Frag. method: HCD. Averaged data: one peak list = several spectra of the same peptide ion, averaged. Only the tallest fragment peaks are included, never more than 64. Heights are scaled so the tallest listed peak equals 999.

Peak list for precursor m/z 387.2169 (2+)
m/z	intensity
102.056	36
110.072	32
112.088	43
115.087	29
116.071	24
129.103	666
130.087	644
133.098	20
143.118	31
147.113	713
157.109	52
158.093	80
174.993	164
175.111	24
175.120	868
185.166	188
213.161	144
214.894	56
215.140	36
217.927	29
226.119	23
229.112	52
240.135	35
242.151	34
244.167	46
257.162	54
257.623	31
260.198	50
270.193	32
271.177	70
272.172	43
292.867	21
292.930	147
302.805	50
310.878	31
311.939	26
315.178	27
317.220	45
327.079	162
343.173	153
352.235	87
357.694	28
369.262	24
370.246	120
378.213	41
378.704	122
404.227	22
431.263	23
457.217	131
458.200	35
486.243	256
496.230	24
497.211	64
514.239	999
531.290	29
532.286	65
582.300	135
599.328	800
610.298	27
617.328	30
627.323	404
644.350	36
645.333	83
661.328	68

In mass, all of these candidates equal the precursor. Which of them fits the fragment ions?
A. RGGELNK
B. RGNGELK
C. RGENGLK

RGENGLK, listed as C. How many b and y ions match? 3 for A, 6 for B and 11 for C.

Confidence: 98%
Peak annotations:
147.113,y1
260.198,y2
317.220,y3
431.263,y4
617.328,y6
343.173,b3
457.217,b4
229.112,b4^2+
514.239,b5
257.623,b5^2+
627.323,b6
129.103,y1-H2O
130.087,y1-NH3
496.230,b5-H2O
497.211,b5-NH3
610.298,b6-NH3
315.178,a3
486.243,a5
599.328,a6
378.213,parent-H2O^2+
378.704,parent-NH3^2+
102.056,imm. E
112.088,imm. R-NH3